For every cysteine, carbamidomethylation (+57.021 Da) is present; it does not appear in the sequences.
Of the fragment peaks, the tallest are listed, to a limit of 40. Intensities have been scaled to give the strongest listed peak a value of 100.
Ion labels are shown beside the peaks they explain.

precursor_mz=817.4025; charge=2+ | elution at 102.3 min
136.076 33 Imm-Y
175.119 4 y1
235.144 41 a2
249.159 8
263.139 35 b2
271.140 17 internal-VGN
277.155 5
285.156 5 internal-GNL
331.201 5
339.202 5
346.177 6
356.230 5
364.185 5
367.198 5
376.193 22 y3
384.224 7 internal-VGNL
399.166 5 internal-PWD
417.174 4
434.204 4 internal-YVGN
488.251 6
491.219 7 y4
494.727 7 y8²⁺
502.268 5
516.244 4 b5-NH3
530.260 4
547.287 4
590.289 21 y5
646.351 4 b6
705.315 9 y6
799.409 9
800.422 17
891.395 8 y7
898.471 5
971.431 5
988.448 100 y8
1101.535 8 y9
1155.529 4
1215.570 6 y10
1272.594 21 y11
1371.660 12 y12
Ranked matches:
1. VYVGNLPWDVDNSR (confidence 99%)
PTMs: none
Molecular formula: C73H108N20O23
Monoisotopic mass: 1632.7896 Da
Precursor mass error: +0.5 ppm
Explained intensity: 78%
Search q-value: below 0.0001
Residues whose order the peaks leave open: V1-Y2, N12-S13

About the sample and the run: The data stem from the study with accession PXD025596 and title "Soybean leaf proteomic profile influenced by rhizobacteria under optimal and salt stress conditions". Taxon: Glycine max. Soybean seeds were inoculated with the rhizobacteria Rhizobium sp. SL42, Hydrogenophaga sp. SL48, or both, with or without Bradyrhizobium japonicum, and grown under optimal or 150 mM NaCl conditions. Leaf proteomes were compared between inoculated and control plants to study growth promotion and salt stress responses. Conditions of this sample: material: leaf; setting: growth chamber, vermiculite; time: 28 days after planting. Proteolysis: trypsin. Spectrometer: Q Exactive HF.